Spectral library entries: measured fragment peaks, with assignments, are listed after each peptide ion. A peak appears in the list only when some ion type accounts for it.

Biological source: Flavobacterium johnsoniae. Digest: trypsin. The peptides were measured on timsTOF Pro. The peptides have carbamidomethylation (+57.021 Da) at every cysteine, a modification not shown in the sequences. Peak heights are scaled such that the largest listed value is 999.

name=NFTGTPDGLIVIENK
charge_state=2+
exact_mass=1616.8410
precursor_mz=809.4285
m/z (Th) | rel_int | annotation
----- | ----- | -----
261.152 | 105 | y2
345.158 | 161 | b3-H2O
363.168 | 93 | b3
390.197 | 153 | y3
420.189 | 105 | b4
486.253 | 70 | y4-NH3
503.222 | 242 | b5-H2O
503.286 | 536 | y4
504.200 | 155 | b5-NH3
521.239 | 179 | b5
584.335 | 99 | y5-H2O
590.830 | 155 | y11-H2O++
595.342 | 62 | int(PDGLIV)
602.354 | 210 | y5
670.359 | 68 | y13-NH3++
800.426 | 300 | precursor-H2O++
885.551 | 56 | y8
1000.566 | 111 | y9
1016.494 | 97 | b10
1079.606 | 123 | y10-H2O
1097.620 | 999 | y10
1198.666 | 115 | y11
1210.660 | 54 | b12-H2O
1255.689 | 586 | y12
1339.697 | 68 | b13-H2O
Posterior probability: 0.99

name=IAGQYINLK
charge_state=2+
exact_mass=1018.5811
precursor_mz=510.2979
m/z (Th) | rel_int | annotation
----- | ----- | -----
228.133 | 42 | int(IN)
242.149 | 34 | b3
349.153 | 28 | int(GQY)
374.239 | 211 | y3
453.754 | 47 | y8++
470.296 | 47 | y4-NH3
487.323 | 305 | y4
533.276 | 28 | b5
629.331 | 26 | b6-NH3
650.387 | 481 | y5
760.398 | 62 | b7
835.465 | 999 | y7
906.507 | 799 | y8
Posterior probability: 0.99

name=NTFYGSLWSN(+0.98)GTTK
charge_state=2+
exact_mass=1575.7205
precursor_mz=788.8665
m/z (Th) | rel_int | annotation
----- | ----- | -----
345.155 | 506 | b3-H2O
363.171 | 261 | b3
387.203 | 97 | int(SLW)
406.229 | 315 | y4
498.233 | 421 | a4
526.226 | 285 | b4
583.253 | 132 | b5
608.288 | 854 | y6
652.268 | 276 | b6-H2O
681.323 | 513 | y12++
722.843 | 136 | y13-H2O++
723.339 | 383 | y13-NH3++
765.356 | 433 | b7-H2O
794.365 | 675 | y7
907.452 | 548 | y8
994.485 | 141 | y9
1051.500 | 999 | y10
1171.515 | 109 | b10
1196.558 | 106 | y11-H2O
1214.579 | 531 | y11
1361.635 | 277 | y12
Posterior probability: 0.98